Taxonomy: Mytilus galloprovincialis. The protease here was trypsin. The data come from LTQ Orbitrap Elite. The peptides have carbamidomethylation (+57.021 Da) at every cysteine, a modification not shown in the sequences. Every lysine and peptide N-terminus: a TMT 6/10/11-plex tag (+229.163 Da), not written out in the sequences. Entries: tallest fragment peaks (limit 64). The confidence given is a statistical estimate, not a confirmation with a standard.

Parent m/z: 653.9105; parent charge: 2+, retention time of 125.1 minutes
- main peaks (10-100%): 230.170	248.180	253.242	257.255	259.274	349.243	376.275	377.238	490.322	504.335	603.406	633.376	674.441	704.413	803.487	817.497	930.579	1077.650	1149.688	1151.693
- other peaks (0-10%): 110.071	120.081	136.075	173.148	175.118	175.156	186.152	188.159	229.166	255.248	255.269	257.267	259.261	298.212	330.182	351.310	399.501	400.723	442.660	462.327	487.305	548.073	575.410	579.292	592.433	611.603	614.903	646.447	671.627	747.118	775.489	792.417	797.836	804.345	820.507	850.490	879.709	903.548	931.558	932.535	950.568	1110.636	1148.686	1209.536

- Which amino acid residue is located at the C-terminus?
  K = lysine.

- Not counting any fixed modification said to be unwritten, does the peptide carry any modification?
  No, there is none to report.

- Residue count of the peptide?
  It has 7 residues.

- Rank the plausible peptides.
  FILAEQK
Reliability: very strong, 99%

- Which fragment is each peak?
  {"Imm-F": 120.081, "tag ion": 230.170, "internal ILA": 298.212, "a1": 349.243, "y1": 376.275, "b1": 377.238, "a2": 462.327, "y2-NH3": 487.305, "b2": 490.322, "y2": 504.335, "a3": 575.410, "b3": 603.406, "y3": 633.376, "a4": 646.447, "b4": 674.441, "y4": 704.413, "a5": 775.489, "b5": 803.487, "y5": 817.497, "y6": 930.579}

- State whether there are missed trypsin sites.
  Missed cleavages: none.

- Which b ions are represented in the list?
  b1, b2, b3, b4 and b5.